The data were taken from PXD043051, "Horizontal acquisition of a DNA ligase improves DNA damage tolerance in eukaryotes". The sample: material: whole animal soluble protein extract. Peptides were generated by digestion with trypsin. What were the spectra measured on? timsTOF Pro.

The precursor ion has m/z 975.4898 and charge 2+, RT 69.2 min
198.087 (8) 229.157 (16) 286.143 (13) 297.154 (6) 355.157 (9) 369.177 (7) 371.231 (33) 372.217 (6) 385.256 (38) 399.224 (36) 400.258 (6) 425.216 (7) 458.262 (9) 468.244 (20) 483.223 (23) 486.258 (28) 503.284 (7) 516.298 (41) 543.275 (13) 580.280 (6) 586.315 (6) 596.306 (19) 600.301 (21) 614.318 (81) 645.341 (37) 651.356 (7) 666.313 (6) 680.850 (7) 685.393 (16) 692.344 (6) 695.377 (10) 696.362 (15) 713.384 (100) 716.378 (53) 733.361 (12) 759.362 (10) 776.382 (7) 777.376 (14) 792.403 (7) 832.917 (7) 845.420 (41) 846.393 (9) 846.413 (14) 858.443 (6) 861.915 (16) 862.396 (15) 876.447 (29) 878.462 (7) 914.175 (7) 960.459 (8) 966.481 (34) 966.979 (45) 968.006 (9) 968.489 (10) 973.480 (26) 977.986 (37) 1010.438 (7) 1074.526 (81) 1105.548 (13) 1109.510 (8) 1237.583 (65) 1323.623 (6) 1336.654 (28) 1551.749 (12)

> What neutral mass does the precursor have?
1948.965 Da = 2 × (m/z − 1.00728).

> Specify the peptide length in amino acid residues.
17 residues.

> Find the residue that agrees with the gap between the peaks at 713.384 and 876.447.
A difference of 163.063 is observed; it matches tyrosine (Y), residue mass 163.063.

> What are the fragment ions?
y(2) 229.157; y(3) 385.256; y(4) 516.298; y(5) 645.341; y(6) 716.378; y(7) 845.420; y(8) 973.480; y(9) 1074.526; y(10) 1237.583; y(11) 1336.654; y(13) 1551.749; y(13)^2 776.382; y(14)^2 832.917; b(3) 286.143; b(4) 399.224; b(5) 486.258; b(6) 614.318; b(7) 713.384; b(8) 876.447; b(10) 1105.548; b(5)-H2O 468.244; b(6)-H2O 596.306; b(7)-H2O 695.377; b(7)-NH3 696.362; b(8)-H2O 858.443; a(4) 371.231; a(5) 458.262; a(7) 685.393; precursor-H2O^2 966.481; precursor-NH3^2 966.979

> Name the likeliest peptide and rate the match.
VADISQVYTQEAEMRPL (prob. 99%)

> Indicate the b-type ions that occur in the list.
b3, b4, b5, b6, b7, b8 and b10.

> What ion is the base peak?
m/z 713.384 is identified as b(7), representing the first 7 residues (VADISQV), charge 1+.